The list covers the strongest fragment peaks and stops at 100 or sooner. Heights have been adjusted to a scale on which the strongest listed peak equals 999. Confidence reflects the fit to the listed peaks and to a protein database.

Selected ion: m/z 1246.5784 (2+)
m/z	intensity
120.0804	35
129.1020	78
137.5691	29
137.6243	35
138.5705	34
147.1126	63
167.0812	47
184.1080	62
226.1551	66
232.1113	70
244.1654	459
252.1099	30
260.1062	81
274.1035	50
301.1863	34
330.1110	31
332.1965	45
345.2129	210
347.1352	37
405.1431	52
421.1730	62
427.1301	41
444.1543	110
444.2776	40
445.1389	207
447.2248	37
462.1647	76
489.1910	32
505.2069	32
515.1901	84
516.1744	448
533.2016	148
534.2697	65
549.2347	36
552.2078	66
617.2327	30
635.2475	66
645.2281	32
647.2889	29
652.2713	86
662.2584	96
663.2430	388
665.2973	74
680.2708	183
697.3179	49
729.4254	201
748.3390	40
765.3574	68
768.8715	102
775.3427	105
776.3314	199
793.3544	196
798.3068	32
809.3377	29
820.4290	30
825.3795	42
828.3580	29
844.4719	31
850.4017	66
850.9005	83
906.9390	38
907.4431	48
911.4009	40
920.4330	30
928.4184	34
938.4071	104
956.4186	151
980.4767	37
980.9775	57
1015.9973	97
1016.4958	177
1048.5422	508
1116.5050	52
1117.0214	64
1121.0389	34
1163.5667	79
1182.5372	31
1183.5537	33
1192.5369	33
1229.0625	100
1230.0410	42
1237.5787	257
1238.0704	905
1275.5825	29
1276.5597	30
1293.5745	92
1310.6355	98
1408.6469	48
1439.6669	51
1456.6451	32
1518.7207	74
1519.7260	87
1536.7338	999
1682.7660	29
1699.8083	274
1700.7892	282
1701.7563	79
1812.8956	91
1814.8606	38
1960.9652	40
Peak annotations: 147.1126 y(1); 244.1654 y(2); 345.2129 y(3); 444.2776 y(4); 729.4254 y(6); 1048.5422 y(9); 1163.5667 y(10); 1310.6355 y(11); 1439.6669 y(12); 1536.7338 y(13); 768.8715 y(13)²⁺; 1699.8083 y(14); 850.4017 y(14)²⁺; 906.9390 y(15)²⁺; 980.4767 y(16)²⁺; 1015.9973 y(17)²⁺; 1117.0214 y(19)²⁺; 260.1062 b(2); 347.1352 b(3); 462.1647 b(4); 533.2016 b(5); 680.2708 b(6); 793.3544 b(7); 956.4186 b(8); 129.1020 y(1)-H2O; 226.1551 y(2)-H2O; 1518.7207 y(13)-H2O; 1682.7660 y(14)-NH3; 330.1110 b(3)-NH3; 444.1543 b(4)-H2O; 445.1389 b(4)-NH3; 515.1901 b(5)-H2O; 516.1744 b(5)-NH3; 662.2584 b(6)-H2O; 663.2430 b(6)-NH3; 775.3427 b(7)-H2O; 776.3314 b(7)-NH3; 938.4071 b(8)-H2O; 232.1113 a(2); 505.2069 a(5); 652.2713 a(6); 765.3574 a(7); 928.4184 a(8); 1237.5787 prec-H2O²⁺; 1238.0704 prec-NH3²⁺; 274.1035 internal SDA; 332.1965 internal AFL; 405.1431 internal MSDA; 421.1730 internal SDAF; 447.2248 internal DAFL; 120.0804 Imm-F; 850.9005 y(14)²⁺ iso1; 907.4431 y(15)²⁺ iso1; 980.9775 y(16)²⁺ iso1; 1016.4958 y(17)²⁺ iso1; 1519.7260 y(13)-H2O iso1
Interpretation: QMSDAFLYPEFDGFDREVTPK
Conf.: very high, 99%
Chemical formula: C113H162N26O36S
Calculated monoisotopic mass: 2491.1366 Da
Precursor error: +2.3 ppm
Intensity explained: 80%
Backbone bonds with an ion: 16 of 20
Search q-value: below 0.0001
Protein match: 2,3-bisphosphoglycerate-independent phosphoglycerate mutase (gpmI, B2UMU5)
Residues: 269-289
Observed mass: 2491.142 Da
Order taken from the database: Q1-M2, G13-D15, R16-E17

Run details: The sample was prepared from Akkermansia muciniphila ATCC BAA-835. Sample details: strain: MucT (ATCC BAA-835); material: cells; medium: basal medium; treatment: vehicle control; time: 21 h. Protein cleavage by trypsin. Recorded with HCD fragmentation (instrument: Orbitrap Exploris 480).